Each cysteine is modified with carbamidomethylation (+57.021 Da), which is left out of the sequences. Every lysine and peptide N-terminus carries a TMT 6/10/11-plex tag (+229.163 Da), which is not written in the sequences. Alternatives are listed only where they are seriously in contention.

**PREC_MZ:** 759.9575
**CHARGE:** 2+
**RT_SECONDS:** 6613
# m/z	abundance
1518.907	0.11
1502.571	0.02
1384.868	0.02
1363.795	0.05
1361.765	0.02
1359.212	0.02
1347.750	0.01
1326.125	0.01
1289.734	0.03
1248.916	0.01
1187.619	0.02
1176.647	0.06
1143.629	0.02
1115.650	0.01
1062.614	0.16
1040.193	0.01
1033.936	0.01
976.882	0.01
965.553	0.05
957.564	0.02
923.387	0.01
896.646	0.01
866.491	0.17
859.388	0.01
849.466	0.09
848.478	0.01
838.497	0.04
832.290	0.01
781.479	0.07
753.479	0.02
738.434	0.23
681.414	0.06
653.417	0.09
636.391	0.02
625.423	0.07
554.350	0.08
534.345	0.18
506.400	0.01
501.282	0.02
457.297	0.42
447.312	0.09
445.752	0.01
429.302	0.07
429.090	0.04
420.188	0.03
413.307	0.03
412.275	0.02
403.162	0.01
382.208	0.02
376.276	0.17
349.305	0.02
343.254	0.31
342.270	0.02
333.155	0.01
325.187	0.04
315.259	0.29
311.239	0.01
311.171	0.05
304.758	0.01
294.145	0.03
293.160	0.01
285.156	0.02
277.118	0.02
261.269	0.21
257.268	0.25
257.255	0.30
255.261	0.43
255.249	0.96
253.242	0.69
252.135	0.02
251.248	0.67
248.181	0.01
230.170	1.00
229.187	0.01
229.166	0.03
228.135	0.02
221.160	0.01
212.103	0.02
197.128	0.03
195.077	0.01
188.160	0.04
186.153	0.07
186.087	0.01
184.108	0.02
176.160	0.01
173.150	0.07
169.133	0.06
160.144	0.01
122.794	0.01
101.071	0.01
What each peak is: 101.07 -> immonium Q; 230.17 -> whole tag; 285.16 -> internal-VQG; 311.17 -> internal-NPV; 315.26 -> a1; 325.19 -> internal-PVQ; 333.16 -> internal-QGF; 343.25 -> b1; 376.28 -> y1; 382.21 -> internal-PVQG; 420.19 -> internal-QGFS; 429.30 -> a2; 447.31 -> y2; 457.30 -> b2; 534.35 -> y3; 554.35 -> b3; 625.42 -> a4; 636.39 -> b4-NH3; 653.42 -> b4; 681.41 -> y4; 738.43 -> y5; 753.48 -> a5; 781.48 -> b5; 838.50 -> b6; 848.48 -> y6-H2O; 849.47 -> y6-NH3; 866.49 -> y6; 965.55 -> y7; 1062.61 -> y8; 1143.63 -> b9; 1176.65 -> y9; 1518.91 -> precursor
Rank 1: INPVQGFSAK
Match confidence: high, 99%
Modifications: only the fixed ones; Precursor error: +2.2 ppm; Intensity explained: 47%; Bond coverage: 9 of 9; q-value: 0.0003; Source protein: Cytochrome c oxidase subunit 4 (A0A3Q2GGP2); Protein positions: 160-169; Stretches of unproven order: none

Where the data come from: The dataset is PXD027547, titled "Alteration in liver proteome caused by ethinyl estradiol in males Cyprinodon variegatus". Source organism: Cyprinodon variegatus. Recorded for this sample: run type: fraction series; material: liver; sex: male; TMT mix: 5 ethinyl estradiol 100 ng/L pools and 5 solvent control (DMSO) pools; time: 7 days exposure. Digest: trypsin. Measured on LTQ Orbitrap Elite.